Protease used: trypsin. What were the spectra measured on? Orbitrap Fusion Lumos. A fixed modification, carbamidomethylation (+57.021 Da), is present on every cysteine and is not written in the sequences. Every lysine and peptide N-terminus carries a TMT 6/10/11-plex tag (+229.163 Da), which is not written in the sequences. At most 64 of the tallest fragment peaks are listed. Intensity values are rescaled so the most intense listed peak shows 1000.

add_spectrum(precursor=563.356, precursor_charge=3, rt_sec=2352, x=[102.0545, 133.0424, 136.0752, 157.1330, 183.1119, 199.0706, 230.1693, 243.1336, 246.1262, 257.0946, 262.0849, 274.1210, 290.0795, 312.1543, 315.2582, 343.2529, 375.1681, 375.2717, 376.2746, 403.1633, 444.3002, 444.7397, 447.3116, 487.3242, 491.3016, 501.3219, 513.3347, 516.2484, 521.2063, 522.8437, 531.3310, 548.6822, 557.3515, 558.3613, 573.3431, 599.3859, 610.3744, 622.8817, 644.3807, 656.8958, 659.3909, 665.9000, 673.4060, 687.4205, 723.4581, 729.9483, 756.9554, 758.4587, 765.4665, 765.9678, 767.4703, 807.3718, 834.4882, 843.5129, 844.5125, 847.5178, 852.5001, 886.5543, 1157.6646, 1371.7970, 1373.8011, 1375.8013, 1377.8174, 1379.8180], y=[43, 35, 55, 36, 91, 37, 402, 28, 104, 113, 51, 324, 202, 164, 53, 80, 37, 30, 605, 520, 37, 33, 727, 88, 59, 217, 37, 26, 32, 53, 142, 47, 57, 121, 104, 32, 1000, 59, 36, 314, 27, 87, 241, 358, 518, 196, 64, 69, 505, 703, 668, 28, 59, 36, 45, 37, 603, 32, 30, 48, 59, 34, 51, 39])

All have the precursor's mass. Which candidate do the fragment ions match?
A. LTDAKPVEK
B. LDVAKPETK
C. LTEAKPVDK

Best fit: C

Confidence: confident, 99%
Interpreted peaks: immonium E at 102.0545; whole tag at 230.1693; internal-PVD at 312.1543; a_1 at 315.2582; b_1 at 343.2529; y_1 at 376.2746; b_2 at 444.3002; y_2 at 491.3016; b_5++ at 501.3219; y_5++ at 522.8437; p-H2O+++ at 557.3515; y_6++ at 558.3613; b_3 at 573.3431; b_7++ at 599.3859; y_7++ at 622.8817; b_4 at 644.3807; b_8++ at 656.8958; internal-TEAK at 659.3909; y_8++ at 673.4060; y_4 at 687.4205